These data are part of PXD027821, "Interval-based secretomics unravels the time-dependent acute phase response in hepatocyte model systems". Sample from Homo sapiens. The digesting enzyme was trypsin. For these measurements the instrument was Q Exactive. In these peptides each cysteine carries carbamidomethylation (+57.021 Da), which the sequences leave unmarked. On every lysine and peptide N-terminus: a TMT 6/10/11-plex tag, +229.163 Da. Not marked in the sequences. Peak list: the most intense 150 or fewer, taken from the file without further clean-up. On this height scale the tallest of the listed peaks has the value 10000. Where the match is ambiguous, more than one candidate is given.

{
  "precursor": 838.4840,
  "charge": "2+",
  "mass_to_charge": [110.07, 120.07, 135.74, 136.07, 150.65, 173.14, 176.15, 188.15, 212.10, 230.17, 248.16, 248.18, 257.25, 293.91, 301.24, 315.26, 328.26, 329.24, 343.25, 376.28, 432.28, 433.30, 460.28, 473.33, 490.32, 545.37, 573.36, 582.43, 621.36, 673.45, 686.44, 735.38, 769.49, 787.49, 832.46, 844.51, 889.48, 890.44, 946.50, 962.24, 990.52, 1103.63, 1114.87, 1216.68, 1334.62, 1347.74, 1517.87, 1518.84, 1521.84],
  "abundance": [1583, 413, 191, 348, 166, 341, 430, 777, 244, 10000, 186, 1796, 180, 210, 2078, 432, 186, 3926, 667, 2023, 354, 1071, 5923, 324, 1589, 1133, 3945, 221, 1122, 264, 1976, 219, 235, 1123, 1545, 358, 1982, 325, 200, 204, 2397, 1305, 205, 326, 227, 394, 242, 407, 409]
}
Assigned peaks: y1 at 376.28 | y2 at 433.30 | y3 at 490.32 | y4 at 621.36 | y6 at 832.46 | y7 at 889.48 | y8 at 990.52 | y10 at 1216.68 | y11 at 1347.74 | b1 at 329.24 | b2 at 460.28 | b3 at 573.36 | b4 at 686.44 | b5 at 787.49 | b6 at 844.51 | b5-18 at 769.49 | a1 at 301.24 | a2 at 432.28 | a3 at 545.37 | PN internal at 212.10 | intact tag at 230.17
Interpretation: VMIITGPNMGGK [high, 99%]
PTMs: only the fixed ones
Chemical formula: C68[13C]8H132N16[15N]2O19S2
Mass error: -1.9 ppm
Share of listed intensity explained: 78%
Cleavages seen: 10 of 11
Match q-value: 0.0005
Neutral mass: 1674.953 Da